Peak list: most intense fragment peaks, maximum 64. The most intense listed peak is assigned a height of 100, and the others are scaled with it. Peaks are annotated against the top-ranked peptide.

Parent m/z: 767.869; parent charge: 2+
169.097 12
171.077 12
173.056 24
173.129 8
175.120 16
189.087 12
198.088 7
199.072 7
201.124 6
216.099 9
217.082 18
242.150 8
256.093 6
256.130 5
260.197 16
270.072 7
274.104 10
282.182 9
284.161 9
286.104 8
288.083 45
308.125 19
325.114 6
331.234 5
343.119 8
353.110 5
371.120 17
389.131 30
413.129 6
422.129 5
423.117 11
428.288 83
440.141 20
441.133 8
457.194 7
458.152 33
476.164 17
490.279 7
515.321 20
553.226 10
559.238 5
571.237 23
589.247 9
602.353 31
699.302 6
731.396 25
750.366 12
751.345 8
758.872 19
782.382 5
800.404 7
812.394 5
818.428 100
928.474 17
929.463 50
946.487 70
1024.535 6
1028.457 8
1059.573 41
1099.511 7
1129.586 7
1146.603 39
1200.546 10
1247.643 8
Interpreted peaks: y8 at 818.428 | y4 at 428.288 | y9 at 946.487 | y9-17 at 929.463 | b3 at 288.083 | y10 at 1059.573 | y11 at 1146.603 | b5-18 at 458.152 | y6 at 602.353 | b4 at 389.131 | y7 at 731.396 | b2 at 173.056 | b6-18 at 571.237 | y5 at 515.321 | DT internal at 217.082 | b4-18 at 371.120 | b5 at 476.164 | y9-18 at 928.474 | y2 at 260.197 | TS-18 internal at 171.077 | TS internal at 189.087 | PA internal at 169.097 | GDT internal at 274.104 | PAI internal at 282.182 | QS internal at 216.099 | b6 at 589.247 | SL-28 internal at 173.129 | y12 at 1247.643 | LQ internal at 242.150 | QS-18 internal at 198.088 | DT-18 internal at 199.072 | b3-18 at 270.072 | y11-17 at 1129.586 | GDT-18 internal at 256.093 | SL internal at 201.124 | b7-18 at 699.302 | y3 at 331.234 | SPA internal at 256.130
Best hit: DGDTSLQSESSPAIK 99%
Elemental formula: C62H103N17O28; Calculated mass: 1533.7158 Da; Matched intensity: 78%; Backbone bonds with an ion: 12 of 14; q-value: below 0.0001; Source protein: eIF-4F 25 kDa subunit (100037427, A1YVX2); Neutral mass: 1533.723 Da; Order taken from the database: D1-G2, I14-K15

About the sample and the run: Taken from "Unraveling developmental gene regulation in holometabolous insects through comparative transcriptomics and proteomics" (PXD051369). The sample under study is from Bombyx mori. Experimental condition: material: whole animal; time: pupa, day 3 post-pupation; stage: pupa. Protease for the digest: trypsin. For these measurements the instrument was Orbitrap Exploris 480 and fragmentation was done by HCD.